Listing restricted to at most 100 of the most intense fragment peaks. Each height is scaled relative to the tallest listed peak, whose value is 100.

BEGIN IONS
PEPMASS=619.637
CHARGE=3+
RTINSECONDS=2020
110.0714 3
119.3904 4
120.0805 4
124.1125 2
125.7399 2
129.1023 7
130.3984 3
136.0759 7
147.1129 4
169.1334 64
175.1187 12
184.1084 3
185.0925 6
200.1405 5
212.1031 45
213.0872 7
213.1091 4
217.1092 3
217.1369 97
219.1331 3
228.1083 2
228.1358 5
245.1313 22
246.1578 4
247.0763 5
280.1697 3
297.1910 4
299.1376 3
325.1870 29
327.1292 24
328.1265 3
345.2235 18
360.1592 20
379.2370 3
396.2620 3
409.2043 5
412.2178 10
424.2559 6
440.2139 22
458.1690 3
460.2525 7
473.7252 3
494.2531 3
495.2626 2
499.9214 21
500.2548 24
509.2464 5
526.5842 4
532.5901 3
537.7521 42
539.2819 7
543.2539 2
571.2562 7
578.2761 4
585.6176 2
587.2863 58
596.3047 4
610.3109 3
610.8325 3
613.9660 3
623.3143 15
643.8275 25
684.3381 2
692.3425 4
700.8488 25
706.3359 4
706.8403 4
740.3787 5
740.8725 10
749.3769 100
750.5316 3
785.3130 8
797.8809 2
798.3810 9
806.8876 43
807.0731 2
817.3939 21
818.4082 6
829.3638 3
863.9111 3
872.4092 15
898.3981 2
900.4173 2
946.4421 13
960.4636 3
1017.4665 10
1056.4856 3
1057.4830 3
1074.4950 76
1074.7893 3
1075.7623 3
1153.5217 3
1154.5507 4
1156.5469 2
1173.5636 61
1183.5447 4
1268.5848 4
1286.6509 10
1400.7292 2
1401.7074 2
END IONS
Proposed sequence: IMDPNIVGAEH[Carbamidomethyl]YDVAR
Conf.: 0.90
Chemical formula: C80H125N23O26S | Theoretical neutral mass: 1855.8887 Da | Cleavages seen: 15 of 15 | Neutral mass: 1855.889 Da | Order taken from the database: none
Explained peaks: {"110.07": "H immonium", "136.08": "Y immonium", "175.12": "y1", "184.11": "int PN-CO", "185.09": "int DP-CO", "200.14": "int NI-CO", "212.10": "int PN", "213.09": "int DP", "213.11": "int PN M+1", "217.14": "a2", "228.14": "int NI", "245.13": "b2", "246.16": "y2", "247.08": "int MD", "325.19": "int PNI", "327.13": "int DPN", "345.22": "y3", "360.16": "b3", "409.20": "y6++", "424.26": "int PNIV", "440.21": "int DPNI", "458.17": "int MDPN", "460.25": "y4", "473.73": "y7++", "499.92": "y13+++", "500.25": "y13+++ M+1", "509.25": "y8++", "537.75": "y9++", "571.26": "b5", "578.28": "y10-H2O++", "587.29": "y10++", "613.97": "parent-NH3+++", "623.31": "y5", "643.83": "y11++", "684.34": "b6", "692.34": "y12-NH3++", "700.85": "y12++", "740.38": "y13-H2O++", "749.38": "y13++", "797.88": "y14-H2O++", "798.38": "y14-NH3++", "806.89": "y14++", "817.39": "y6", "872.41": "y15++", "946.44": "y7", "1017.47": "y8", "1056.49": "y9-H2O", "1074.50": "y9", "1156.55": "y10-NH3", "1173.56": "y10", "1286.65": "y11"}

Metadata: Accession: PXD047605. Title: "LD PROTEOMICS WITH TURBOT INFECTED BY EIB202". Sample origin: Scophthalmus maximus. Digestion of the proteins employed trypsin. Data were collected with HCD fragmentation on Q Exactive HF.